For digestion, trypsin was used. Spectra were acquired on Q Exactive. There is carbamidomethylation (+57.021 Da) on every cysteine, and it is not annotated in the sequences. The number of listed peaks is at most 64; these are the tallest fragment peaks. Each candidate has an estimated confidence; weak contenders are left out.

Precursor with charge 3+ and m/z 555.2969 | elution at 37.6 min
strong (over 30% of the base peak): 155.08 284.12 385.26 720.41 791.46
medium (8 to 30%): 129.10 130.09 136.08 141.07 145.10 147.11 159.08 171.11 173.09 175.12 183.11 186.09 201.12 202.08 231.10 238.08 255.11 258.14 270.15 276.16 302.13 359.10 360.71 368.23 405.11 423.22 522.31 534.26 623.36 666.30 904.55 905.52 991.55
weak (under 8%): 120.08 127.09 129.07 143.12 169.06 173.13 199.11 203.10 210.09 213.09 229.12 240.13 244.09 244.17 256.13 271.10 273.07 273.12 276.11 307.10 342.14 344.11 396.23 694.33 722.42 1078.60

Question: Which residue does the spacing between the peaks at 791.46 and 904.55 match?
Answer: Taking the difference yields 113.09, in agreement with leucine or isoleucine (L/I), residue mass 113.08.

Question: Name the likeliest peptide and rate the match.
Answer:
1. ATEVANSSLAPTHPIR (near certain, 99%)

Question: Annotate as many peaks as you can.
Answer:
int VA-CO: 143.12
a2: 145.10
b2-H2O: 155.08
int VA: 171.11
b2: 173.09
int SL-CO: 173.13
y1: 175.12
int SL-H2O: 183.11
int AN: 186.09
int PT: 199.11
int SL: 201.12
int NS: 202.08
int TE-CO: 203.10
int TE-H2O: 213.09
int EV: 229.12
int TE: 231.10
int ANS-H2O: 255.11
int APT: 270.15
int ANS: 273.12
b3-H2O: 284.12
b3: 302.13
y6++: 360.71
y3-NH3: 368.23
y3: 385.26
y7++: 396.23
y4: 522.31
y5: 623.36
y6: 720.41
y7: 791.46
y8: 904.55
y9: 991.55
y10: 1078.60

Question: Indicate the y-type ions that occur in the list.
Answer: y1, y3, y4, y5, y6, y7, y8, y9 and y10.

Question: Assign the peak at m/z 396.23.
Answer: The m/z 396.23 peak is y7++, meaning the last 7 residues (APTHPIR), charge 2+.

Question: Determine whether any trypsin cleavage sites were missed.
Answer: None.